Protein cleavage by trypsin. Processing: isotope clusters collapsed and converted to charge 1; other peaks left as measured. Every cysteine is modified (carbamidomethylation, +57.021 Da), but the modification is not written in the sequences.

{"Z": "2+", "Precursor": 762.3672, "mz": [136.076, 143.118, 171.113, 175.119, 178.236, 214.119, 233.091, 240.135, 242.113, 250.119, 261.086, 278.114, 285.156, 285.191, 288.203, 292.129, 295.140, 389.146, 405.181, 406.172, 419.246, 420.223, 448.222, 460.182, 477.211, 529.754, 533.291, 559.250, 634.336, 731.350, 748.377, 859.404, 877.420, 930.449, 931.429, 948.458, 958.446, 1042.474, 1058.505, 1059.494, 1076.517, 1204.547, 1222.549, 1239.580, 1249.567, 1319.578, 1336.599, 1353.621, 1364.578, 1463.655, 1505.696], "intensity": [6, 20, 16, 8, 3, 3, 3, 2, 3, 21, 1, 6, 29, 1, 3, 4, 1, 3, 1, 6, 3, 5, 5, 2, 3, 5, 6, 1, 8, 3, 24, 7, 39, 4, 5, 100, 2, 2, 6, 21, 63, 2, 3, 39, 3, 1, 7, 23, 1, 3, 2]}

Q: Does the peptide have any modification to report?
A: The answer is no.

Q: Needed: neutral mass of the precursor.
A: From (m/z − 1.00728) × 2 we get 1522.720 Da.

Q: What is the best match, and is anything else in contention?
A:
  AVNYQAENTNMLR (confidence 0.99)

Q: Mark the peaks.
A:
  948.458 y8
  1076.517 y9
  877.420 y7
  1239.580 y10
  285.156 b3
  748.377 y6
  1353.621 y11
  250.119 internal NY-CO
  1059.494 y9-NH3
  143.118 a2
  171.113 b2
  175.119 y1
  634.336 y5
  859.404 y7-H2O
  1336.599 y11-NH3
  136.076 immonium Y
  1058.505 y9-H2O
  406.172 internal NYQ
  278.114 internal NY
  533.291 y4
  448.222 b4
  931.429 y8-NH3
  420.223 a4
  529.754 y9-H2O++
  930.449 y8-H2O
  292.129 internal YQ
  731.350 y6-NH3
  477.211 internal NYQA
  214.119 internal VN
  1222.549 y10-NH3
  288.203 y2
  419.246 y3
  559.250 b5-NH3

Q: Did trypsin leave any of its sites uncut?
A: Zero missed sites.

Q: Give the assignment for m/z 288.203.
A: m/z 288.203 is labelled y2, which refers to the last 2 residues (LR), charge 1+.

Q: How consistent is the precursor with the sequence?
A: The calculated m/z comes out at 762.3672, for an error of 0.0 ppm.